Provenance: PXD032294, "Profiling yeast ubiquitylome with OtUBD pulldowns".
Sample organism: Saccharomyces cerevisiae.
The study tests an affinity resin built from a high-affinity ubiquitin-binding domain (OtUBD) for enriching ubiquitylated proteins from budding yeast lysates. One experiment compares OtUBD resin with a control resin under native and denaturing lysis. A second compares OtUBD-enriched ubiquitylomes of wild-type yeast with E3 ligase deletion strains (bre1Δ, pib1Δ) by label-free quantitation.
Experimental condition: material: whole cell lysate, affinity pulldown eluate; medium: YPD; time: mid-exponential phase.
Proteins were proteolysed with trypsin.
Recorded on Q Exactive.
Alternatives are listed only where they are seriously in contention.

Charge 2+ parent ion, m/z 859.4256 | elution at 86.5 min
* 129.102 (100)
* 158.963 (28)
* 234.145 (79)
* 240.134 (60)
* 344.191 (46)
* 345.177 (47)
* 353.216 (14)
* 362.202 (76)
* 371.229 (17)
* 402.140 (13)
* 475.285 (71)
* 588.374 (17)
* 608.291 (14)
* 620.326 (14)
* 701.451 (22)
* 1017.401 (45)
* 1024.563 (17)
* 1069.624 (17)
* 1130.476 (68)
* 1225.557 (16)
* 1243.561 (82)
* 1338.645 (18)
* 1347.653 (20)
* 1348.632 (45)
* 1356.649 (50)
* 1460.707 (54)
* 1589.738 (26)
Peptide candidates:
#1 KELGDDDEDLLIQSK (confidence 0.99)
Molecular formula: C72H120N18O30; Theoretical neutral mass: 1716.8418 Da; Precursor mass error: -3.0 ppm; Matched intensity: 84%; Bond coverage: 8 of 14; Protein's organism: Saccharomyces cerevisiae
Annotation:
129.102	y1-H2O
234.145	y2
240.134	b2-H2O
344.191	y3-H2O
345.177	y3-NH3
353.216	b3-H2O
362.202	y3
371.229	b3
475.285	y4
588.374	y5
701.451	y6
1017.401	b9
1130.476	b10
1225.557	b11-H2O
1243.561	b11
1338.645	b12-H2O
1356.649	b12
1460.707	y13
1589.738	y14